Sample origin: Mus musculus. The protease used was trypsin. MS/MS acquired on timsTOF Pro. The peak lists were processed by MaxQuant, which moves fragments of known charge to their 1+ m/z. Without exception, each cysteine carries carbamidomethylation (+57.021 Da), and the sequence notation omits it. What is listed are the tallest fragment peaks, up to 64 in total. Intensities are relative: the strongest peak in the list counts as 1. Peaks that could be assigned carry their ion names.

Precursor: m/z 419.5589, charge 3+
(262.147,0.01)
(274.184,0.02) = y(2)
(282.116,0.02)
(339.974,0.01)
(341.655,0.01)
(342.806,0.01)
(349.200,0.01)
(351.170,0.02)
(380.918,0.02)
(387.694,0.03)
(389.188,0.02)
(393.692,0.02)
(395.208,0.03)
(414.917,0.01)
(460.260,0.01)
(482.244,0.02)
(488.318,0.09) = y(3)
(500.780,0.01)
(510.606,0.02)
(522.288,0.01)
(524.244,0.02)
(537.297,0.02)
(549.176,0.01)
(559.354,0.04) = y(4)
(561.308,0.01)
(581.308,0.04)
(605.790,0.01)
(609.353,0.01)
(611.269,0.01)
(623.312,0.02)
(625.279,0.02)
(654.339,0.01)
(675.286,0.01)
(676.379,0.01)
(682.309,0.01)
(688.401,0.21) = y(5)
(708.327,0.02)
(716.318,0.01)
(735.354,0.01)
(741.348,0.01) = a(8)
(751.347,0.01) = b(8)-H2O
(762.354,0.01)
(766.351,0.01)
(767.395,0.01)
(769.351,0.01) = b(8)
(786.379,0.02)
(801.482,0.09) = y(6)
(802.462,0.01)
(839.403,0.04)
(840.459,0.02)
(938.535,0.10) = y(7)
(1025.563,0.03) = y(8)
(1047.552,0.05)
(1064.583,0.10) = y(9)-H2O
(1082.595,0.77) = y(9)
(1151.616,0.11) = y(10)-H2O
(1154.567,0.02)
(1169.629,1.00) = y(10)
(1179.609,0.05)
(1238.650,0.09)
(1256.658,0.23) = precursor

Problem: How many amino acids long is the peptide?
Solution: It has 11 residues.

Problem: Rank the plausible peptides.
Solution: SSGSHLEAK(+86.04)VR [90%]